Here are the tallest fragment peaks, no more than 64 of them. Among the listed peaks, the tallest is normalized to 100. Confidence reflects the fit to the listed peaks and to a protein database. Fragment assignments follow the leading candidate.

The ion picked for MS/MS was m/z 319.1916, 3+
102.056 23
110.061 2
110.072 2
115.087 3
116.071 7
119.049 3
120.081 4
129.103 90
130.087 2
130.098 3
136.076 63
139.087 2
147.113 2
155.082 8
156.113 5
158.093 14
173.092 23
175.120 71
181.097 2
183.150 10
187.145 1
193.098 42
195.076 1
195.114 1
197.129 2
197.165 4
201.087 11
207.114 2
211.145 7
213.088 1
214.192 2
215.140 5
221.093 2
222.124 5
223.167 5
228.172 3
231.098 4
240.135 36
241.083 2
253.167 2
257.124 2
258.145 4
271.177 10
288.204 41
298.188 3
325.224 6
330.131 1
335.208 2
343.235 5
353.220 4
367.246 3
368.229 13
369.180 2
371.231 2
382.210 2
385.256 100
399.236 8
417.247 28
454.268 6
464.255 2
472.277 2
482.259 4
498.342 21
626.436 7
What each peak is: imm. E (102.056) | y1-NH3 (158.093) | a2 (173.092) | y1 (175.120) | int IP-CO (183.150) | b2 (201.087) | int IP (211.145) | int EK-H2O (240.135) | int EK (258.145) | y2-NH3 (271.177) | y2 (288.204) | b3 (330.131) | int EKI-H2O (353.220) | y3-H2O (367.246) | y3-NH3 (368.229) | int EKI (371.231) | y3 (385.256) | y4 (498.342) | y5 (626.436)
Candidate: AEEKIPLR
P(correct): 0.99
Next best: none
Molecular formula: C42H74N12O13 | Monoisotopic mass: 954.5498 Da | Matched intensity: 53% | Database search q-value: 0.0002 | Stretches of unproven order: A1-E2

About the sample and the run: Conditions of this sample: material: cell pellet. The digesting enzyme was trypsin. Acquisition was done on Q Exactive.